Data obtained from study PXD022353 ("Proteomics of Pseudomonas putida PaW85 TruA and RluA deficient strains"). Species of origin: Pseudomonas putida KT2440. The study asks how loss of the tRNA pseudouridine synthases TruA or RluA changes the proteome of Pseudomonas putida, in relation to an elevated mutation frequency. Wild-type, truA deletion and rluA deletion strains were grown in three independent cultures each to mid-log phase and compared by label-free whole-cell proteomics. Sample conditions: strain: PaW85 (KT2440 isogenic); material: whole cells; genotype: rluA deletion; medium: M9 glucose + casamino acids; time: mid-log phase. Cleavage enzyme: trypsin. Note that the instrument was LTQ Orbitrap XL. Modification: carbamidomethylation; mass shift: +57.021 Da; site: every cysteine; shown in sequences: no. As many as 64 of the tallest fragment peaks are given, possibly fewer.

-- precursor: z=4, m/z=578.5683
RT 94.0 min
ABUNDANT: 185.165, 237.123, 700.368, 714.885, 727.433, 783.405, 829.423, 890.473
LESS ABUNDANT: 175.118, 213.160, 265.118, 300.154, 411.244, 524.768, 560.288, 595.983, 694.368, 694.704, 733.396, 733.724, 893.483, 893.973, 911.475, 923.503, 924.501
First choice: IVEAIKGGDPLVAHQASVDHVR
ID confidence: 0.99
Mods: none
Molecular formula: C101H167N31O31
Theoretical neutral mass: 2310.2444 Da
Backbone bonds with an ion: 12 of 21
Neutral mass: 2310.244 Da
Labelled peaks:
175.12 → y1 +R
411.24 → y3 +HV
783.41 → y7
911.48 → y8 +Q
524.77 → y9++ +H
560.29 → y10++ +A
714.89 → y13++ +PLV
829.42 → y16++ +GGD
595.98 → y17+++ +K
700.37 → y20+++ +EAI
733.40 → y21+++ +V
213.16 → b2 +IV
893.48 → b18++
694.37 → y6-H2O
185.17 → a2
300.15 → int VEA
733.72 → y21+++ 13C